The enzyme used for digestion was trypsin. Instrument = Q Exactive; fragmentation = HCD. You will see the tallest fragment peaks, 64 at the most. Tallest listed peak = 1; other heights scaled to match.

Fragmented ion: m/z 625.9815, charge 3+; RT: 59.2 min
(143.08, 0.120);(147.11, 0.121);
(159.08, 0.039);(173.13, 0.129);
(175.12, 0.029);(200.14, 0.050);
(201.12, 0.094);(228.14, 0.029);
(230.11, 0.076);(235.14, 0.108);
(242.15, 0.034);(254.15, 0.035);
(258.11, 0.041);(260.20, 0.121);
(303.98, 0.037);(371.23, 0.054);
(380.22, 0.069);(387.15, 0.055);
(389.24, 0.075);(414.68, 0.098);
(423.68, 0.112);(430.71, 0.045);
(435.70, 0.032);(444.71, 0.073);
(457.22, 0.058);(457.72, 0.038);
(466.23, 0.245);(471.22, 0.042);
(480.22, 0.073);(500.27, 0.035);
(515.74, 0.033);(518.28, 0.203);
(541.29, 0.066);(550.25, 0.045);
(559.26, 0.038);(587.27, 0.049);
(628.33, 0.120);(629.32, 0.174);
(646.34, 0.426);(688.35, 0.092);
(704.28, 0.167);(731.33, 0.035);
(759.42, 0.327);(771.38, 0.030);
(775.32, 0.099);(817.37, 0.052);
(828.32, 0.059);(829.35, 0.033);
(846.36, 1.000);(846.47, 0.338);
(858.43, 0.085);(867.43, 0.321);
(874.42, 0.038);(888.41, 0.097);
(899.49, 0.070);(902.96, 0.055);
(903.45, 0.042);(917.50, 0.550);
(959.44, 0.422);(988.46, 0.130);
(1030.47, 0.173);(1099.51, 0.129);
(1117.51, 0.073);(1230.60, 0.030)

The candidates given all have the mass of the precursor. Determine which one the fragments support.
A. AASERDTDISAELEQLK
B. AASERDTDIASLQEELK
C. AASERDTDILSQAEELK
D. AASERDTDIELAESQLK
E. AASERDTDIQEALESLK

The answer is B.

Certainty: almost certain
Assigned peaks:
846.36  b_8
917.50  y_8
646.34  y_5
959.44  b_9
759.42  y_6
867.43  y_15++
518.28  y_4
629.32  y_5-NH3
1030.47  b_10
1099.51  b_11-H2O
173.13  int SL-CO
147.11  y_1
260.20  y_2
143.08  b_2
628.33  y_5-H2O
423.68  b_8++
414.68  b_8-H2O++
201.12  int SL
858.43  y_15-H2O++
230.11  b_3
389.24  y_3
480.22  b_9++
1117.51  b_11
899.49  y_8-H2O
380.22  y_6++
902.96  y_16++
387.15  int QEE
371.23  y_3-H2O
550.25  b_11-H2O++
471.22  b_9-H2O++
258.11  int QE
159.08  int AS
559.26  b_11++
731.33  b_7
500.27  y_4-H2O
242.15  int LQ
515.74  b_10++
1230.60  b_12